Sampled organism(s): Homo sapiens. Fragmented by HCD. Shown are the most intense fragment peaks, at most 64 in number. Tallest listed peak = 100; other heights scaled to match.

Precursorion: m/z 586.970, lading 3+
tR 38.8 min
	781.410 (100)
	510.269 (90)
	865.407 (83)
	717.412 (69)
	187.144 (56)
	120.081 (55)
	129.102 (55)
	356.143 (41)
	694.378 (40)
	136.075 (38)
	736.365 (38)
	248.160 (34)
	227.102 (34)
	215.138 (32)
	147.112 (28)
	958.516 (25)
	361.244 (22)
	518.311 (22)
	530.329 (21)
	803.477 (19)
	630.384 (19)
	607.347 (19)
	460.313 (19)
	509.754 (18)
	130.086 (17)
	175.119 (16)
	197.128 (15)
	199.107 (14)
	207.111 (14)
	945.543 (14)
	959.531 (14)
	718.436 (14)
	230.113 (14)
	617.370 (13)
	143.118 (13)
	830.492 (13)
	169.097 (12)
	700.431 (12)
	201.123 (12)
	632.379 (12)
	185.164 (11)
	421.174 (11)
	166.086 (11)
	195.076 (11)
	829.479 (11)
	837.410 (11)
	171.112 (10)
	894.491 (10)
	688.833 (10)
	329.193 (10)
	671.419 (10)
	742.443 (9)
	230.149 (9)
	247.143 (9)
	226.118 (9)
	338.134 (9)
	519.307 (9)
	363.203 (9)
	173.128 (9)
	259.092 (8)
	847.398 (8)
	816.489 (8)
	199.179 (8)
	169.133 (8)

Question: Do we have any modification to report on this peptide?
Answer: Yes, as follows: oxidation on M11.

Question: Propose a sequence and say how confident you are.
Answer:
- KAFYPEEISSM(+15.99)VLTK [0.99]

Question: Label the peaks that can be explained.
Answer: 120.081 = immonium F; 129.102 = y_1-H2O; 130.086 = y_1-NH3; 136.075 = immonium Y; 147.112 = y_1; 173.128 = internal IS-CO; 187.144 = internal LT-CO; 197.128 = internal LT-H2O; 199.107 = internal PE-CO; 201.123 = internal IS; 215.138 = internal LT; 227.102 = internal PE; 230.149 = y_2-H2O; 248.160 = y_2; 259.092 = internal EE; 329.193 = b_3-H2O; 338.134 = internal PEE-H2O; 356.143 = internal PEE; 361.244 = y_3; 421.174 = internal SSM(+15.99)V; 460.313 = y_4; 510.269 = b_4; 607.347 = y_5; 630.384 = y_6-CH4SO; 694.378 = y_6; 717.412 = y_7-CH4SO; 736.365 = b_6; 781.410 = y_7; 830.492 = y_8-CH4SO; 837.410 = a_7; 847.398 = b_7-H2O; 865.407 = b_7; 894.491 = y_8

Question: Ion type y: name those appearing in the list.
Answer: y1, y2, y3, y4, y5, y6, y7 and y8.

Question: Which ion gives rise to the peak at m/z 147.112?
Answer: The annotation at m/z 147.112 is y_1, which stands for the last residue (K), charge 1+.

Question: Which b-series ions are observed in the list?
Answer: b4, b6 and b7.